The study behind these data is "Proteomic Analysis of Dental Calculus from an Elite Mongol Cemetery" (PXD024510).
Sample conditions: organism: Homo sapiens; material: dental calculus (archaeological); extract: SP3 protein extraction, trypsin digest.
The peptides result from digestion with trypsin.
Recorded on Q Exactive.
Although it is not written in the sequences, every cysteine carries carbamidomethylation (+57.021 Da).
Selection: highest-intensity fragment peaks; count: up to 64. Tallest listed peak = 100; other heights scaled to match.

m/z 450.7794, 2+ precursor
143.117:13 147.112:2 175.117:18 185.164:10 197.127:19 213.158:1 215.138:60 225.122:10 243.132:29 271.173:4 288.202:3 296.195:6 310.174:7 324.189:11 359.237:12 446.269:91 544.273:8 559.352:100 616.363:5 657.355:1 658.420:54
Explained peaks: 175.117 is y1, 288.202 is y2, 359.237 is y3, 446.269 is y4, 559.352 is y5, 658.420 is y6, 243.132 is b2, 271.173 is y2-NH3, 225.122 is b2-H2O, 324.189 is b3-H2O, 215.138 is a2, 185.164 is int(LV-CO), 213.158 is int(LV)
Match: ELVLSALR
Confidence: 0.99
Calculated monoisotopic mass: 899.5440 Da
Error: +0.3 ppm
Intensity explained: 87%
Bonds covered: 6 of 7
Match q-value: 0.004